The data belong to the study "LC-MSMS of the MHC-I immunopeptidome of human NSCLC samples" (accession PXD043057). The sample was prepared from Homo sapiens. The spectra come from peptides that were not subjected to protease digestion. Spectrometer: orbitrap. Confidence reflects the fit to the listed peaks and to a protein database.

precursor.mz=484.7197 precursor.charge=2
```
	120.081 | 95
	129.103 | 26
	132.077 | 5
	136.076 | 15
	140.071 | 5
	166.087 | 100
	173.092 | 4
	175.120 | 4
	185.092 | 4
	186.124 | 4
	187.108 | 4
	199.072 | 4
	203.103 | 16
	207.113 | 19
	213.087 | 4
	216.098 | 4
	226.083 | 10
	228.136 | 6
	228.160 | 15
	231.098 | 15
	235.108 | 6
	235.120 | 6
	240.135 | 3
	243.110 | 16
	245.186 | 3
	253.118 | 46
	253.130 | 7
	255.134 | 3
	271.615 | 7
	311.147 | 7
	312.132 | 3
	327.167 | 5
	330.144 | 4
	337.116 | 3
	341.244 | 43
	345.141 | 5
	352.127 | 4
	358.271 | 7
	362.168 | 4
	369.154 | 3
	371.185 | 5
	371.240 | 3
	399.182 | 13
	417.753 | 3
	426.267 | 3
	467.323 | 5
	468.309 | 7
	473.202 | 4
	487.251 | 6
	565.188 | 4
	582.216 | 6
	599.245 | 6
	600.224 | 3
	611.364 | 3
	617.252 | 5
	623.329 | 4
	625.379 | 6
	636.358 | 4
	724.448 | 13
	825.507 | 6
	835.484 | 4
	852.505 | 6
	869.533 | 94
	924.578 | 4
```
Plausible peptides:
- TENQSGVSF (prob. 99%)
Modifications: none; Calculated mass: 967.4247 Da; Precursor mass error: +0.2 ppm; Matched intensity: 44%; From protein: Sodium/potassium-transporting ATPase subunit alpha-1 (ATP1A1, P05023); Residues: 403-411; Organism: Homo sapiens; Neutral mass: 967.425 Da
Ions assigned: 120.081 imm F, 166.087 y_1, 187.108 internal VS, 203.103 a_2, 213.087 b_2-18, 216.098 internal QS, 231.098 b_2, 235.108 y_2-18, 243.110 internal NQ, 253.118 y_2, 312.132 internal NQS-18, 330.144 internal NQS, 345.141 b_3, 473.202 b_4, 599.245 b_6-18, 600.224 b_6-17, 617.252 b_6